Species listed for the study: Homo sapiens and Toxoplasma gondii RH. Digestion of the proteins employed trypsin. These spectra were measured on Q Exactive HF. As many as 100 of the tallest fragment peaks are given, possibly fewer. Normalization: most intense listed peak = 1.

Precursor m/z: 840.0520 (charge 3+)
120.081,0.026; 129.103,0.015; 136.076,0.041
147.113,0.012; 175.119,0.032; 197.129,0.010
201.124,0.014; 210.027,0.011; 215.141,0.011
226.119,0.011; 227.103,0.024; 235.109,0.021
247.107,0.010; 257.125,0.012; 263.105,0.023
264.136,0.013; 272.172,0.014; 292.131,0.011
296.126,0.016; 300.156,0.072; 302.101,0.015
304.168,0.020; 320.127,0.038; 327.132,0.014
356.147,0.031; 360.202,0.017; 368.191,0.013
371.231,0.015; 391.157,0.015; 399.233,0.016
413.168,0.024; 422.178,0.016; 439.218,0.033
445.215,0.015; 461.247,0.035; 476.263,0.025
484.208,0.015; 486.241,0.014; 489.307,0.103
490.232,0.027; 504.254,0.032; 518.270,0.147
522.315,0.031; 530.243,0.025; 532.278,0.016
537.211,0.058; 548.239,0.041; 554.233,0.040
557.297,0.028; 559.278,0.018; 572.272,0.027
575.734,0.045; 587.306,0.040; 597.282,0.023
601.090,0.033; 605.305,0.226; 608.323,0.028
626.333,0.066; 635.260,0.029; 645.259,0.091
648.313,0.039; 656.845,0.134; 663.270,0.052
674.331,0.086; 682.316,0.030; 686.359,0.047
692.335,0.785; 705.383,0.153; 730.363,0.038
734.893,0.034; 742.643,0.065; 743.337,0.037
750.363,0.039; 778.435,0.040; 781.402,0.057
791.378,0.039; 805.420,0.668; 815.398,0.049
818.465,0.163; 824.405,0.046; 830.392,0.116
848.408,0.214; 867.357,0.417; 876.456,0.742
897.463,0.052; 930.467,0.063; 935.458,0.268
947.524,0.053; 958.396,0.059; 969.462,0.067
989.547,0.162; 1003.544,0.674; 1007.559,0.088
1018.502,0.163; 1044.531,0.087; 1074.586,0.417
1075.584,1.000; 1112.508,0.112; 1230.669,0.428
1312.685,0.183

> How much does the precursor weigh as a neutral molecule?
The value is 2517.134 Da, the product of (m/z − 1.00728) and 3.

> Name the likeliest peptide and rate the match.
QYFDPSEPEEGYSLAISSGTGGAR
Probability: 99%

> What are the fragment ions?
immonium F: 120.08
immonium Y: 136.08
y1+: 175.12
a2+: 264.14
b2+: 292.13
int(EPE): 356.15
y4+: 360.20
int(PEEG): 413.17
b3-NH3+: 422.18
y5+: 461.25
y6+: 518.27
b4+: 554.23
y7+: 605.31
y8-H2O+: 674.33
y8+: 692.34
y9+: 805.42
b7+: 867.36
y10+: 876.46
y11+: 989.55

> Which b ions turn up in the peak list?
b2, b4 and b7.

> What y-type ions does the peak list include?
y1, y4, y5, y6, y7, y8, y9, y10 and y11.

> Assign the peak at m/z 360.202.
The ion y4+ accounts for m/z 360.202: the last 4 residues (GGAR), charge 1+.

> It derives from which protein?
Adenylosuccinate lyase, putative (BN1205_028510, B6KRK8, Toxoplasma gondii), residues 431 to 454.